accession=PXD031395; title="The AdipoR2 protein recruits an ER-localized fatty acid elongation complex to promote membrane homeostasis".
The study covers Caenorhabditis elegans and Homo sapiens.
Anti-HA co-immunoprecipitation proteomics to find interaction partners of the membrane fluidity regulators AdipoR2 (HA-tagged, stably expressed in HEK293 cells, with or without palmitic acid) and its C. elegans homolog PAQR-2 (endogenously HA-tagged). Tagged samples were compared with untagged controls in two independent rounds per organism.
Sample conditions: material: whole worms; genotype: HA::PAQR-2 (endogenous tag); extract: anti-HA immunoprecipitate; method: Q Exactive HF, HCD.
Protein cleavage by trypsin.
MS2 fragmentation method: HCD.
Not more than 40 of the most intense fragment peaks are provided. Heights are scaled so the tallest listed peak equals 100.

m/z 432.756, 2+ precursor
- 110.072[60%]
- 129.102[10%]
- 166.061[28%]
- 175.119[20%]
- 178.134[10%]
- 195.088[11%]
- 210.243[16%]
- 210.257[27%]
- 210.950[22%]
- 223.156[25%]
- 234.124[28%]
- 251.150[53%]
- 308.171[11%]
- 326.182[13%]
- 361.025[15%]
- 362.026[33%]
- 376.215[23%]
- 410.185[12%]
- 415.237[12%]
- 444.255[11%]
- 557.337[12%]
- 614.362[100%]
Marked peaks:
175.119 → y1 +R
444.255 → y4 +TPA
557.337 → y5 +I
614.362 → y6 +G
376.215 → y7²⁺ +H
251.150 → b2 +LH
308.171 → b3 +G
326.182 → y3-NH3
223.156 → a2
195.088 → internal HG
110.072 → immonium H
Sequence: LHGITPAR, probability 0.99
Molecular formula: C38H65N13O10; Theoretical neutral mass: 863.4977 Da; Backbone bonds with an ion: 5 of 7; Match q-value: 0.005; Source protein: Large ribosomal subunit protein eL34 (rpl-34, A3QMC5); Order taken from the database: T5-A7